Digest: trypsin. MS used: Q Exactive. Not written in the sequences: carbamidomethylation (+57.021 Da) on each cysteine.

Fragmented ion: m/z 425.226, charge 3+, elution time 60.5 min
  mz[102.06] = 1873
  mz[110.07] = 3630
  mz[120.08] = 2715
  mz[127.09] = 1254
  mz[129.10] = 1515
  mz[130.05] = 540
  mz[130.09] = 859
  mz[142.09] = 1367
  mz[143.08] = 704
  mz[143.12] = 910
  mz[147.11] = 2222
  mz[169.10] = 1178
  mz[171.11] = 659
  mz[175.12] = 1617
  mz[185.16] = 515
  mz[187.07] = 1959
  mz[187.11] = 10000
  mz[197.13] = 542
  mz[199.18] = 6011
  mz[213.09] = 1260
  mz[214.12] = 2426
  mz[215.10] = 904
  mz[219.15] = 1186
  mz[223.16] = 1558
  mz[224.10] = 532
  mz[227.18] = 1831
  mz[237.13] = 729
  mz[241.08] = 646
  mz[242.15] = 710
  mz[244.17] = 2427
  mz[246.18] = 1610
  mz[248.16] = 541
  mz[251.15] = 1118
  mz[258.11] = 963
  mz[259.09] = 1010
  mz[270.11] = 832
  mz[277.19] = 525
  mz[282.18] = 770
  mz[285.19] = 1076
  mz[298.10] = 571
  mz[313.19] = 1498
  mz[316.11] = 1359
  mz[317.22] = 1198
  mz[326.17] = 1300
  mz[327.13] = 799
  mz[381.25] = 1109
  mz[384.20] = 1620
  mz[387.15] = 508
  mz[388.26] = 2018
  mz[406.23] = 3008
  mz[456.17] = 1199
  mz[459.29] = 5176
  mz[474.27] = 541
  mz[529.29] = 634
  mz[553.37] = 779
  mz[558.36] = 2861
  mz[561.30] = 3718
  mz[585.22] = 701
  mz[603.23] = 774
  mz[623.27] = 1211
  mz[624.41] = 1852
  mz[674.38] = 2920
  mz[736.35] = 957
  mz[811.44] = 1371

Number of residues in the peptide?
Length: 13 residues.

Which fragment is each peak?
- y(1) +K, 147.11
- y(2) +V, 246.18
- y(3) +A, 317.22
- y(4) +A, 388.26
- y(5) +A, 459.29
- y(6) +V, 558.36
- y(11) 2+, 529.29
- b(6), 603.23
- y(1)-H2O, 129.10
- y(1)-NH3, 130.09
- b(3)-H2O, 270.11
- b(4)-H2O, 327.13
- b(5)-H2O, 456.17
- b(6)-H2O, 585.22
- a(1), 102.06
- int(AAA), 214.12
- int(VAA), 242.15
- int(AGE), 258.11
- int(GEE-H2O), 298.10
- int(VAAA), 313.19
- int(GEE), 316.11
- int(AGEE), 387.15

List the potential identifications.
1. ESAGEELVAAAVK (confidence 99%)
Probably co-isolated: DVFVHISAVER (3+, m/z 424.56): y(1) 175.12, b(2) 215.10, y(4) 474.27, y(5) 561.30, y(6) 674.38, y(7) 811.44